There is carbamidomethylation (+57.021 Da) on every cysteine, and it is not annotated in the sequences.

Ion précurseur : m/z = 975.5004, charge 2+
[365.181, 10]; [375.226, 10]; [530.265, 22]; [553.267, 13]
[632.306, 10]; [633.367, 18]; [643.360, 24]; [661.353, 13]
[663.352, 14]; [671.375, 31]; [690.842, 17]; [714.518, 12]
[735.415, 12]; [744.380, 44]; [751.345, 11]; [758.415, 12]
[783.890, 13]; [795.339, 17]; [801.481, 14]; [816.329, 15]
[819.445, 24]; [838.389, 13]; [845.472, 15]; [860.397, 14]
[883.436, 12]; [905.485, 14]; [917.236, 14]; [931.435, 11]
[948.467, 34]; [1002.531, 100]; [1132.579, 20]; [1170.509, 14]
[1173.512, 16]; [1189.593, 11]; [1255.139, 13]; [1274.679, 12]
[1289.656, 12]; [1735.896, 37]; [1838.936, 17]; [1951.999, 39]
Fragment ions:
* 375.226 = y3+ +VEK
* 671.375 = y6+ +PAQ
* 758.415 = y7+ +S
* 905.485 = y8+ +F
* 1002.531 = y9+ +P
* 1289.656 = y12+ +TGE
* 1735.896 = y16+
* 661.353 = b6+
* 819.445 = b8+ +TG
* 948.467 = b9+ +E
* 530.265 = b5-H2O+
* 643.360 = b6-H2O+
* 744.380 = b7-H2O+
* 633.367 = a6+
Rank 1: ITFEGLTGEPFSPAQVEK, 0.90
Mods: none | Precursor mass error: +4.1 ppm | Share of listed intensity explained: 51% | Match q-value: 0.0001 | Source protein: Eukaryotic translation elongation factor 1 epsilon-1 (AM587_10016845, W2LIA0)

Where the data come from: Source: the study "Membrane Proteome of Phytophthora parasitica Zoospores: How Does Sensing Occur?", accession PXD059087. The specimen is from Phytophthora nicotianae. Sample details: material: zoospore flagella membrane fraction; time: zoospore stage; medium: V8 liquid medium, then 2% water agar for 7 days, zoospores released in water; extract: membrane-enriched (Mem-PER), SDS-PAGE gel band in-gel tryptic digest. Proteins were digested with trypsin. The data come from timsTOF Pro.